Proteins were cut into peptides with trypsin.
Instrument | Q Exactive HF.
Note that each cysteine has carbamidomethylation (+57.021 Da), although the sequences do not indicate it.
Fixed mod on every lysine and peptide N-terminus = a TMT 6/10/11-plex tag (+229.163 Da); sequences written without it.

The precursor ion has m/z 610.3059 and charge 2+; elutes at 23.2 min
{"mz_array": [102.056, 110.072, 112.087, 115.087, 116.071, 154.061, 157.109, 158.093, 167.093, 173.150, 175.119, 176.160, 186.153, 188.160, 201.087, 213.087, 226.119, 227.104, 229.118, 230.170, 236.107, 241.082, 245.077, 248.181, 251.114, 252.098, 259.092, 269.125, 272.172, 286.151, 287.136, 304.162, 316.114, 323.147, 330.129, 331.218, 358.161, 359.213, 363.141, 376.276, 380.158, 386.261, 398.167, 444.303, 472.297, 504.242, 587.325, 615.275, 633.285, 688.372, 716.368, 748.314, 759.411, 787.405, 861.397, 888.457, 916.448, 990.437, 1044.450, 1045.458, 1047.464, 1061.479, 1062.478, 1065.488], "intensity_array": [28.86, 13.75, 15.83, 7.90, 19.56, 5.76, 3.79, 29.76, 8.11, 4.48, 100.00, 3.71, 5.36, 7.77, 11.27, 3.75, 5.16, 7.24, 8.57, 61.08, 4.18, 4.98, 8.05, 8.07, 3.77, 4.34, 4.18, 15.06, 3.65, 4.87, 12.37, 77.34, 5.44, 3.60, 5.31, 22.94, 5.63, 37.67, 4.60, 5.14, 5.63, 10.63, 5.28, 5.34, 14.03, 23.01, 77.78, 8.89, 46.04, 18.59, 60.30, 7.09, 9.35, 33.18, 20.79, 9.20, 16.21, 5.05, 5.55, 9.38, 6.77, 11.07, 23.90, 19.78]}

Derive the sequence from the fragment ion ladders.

The neutral mass is 1218.597 Da for the 2+ precursor at m/z 610.3059.

Starting from water plus a proton (19.018), the y series reads from the C-terminus:
y1 175.119: +156.101 = R
y2 304.162: +129.043 = E
y4 504.242: +200.080 = tentatively A + E, order unknown
y5 633.285: +129.043 = E
y6 748.314: +115.029 = D
y7 861.397: +113.083 = L/I
From the last y ion to the intact peptide (MH+): 358.21 = E with the terminal +229.16

The b series goes from the N-terminus, and its starting value is a proton (1.007):
b1 359.213: +358.206 = E with the terminal +229.16
b2 472.297: +113.084 = L/I
b3 587.325: +115.028 = D
b4 716.368: +129.043 = E
b5 787.405: +71.037 = A
b6 916.448: +129.043 = E
(MH+ - H2O) less the final b ion: 285.15 = tentatively E + R, or V + W, order unknown

Sequence matched: ELDEAEER (theoretical mass 1218.593 Da). Note that the steps do not separate L from I.

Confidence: 99%
Ion assignments:
mz,ion
175.119,y1 +R
304.162,y2 +E
504.242,y4 +AE
633.285,y5 +E
748.314,y6 +D
861.397,y7 +L
359.213,b1 +E
472.297,b2 +L
587.325,b3 +D
716.368,b4 +E
787.405,b5 +A
916.448,b6 +E
157.109,y1-18
158.093,y1-17
286.151,y2-18
287.136,y2-17
615.275,y5-18
331.218,a1
444.303,a2
688.372,a4
759.411,a5
888.457,a6
201.087,EA internal
229.118,LD internal
241.082,EE-18 internal
245.077,DE internal
259.092,EE internal
316.114,DEA internal
330.129,EAE internal
358.161,LDE internal
102.056,immonium E
112.087,immonium R-17
230.170,tag ion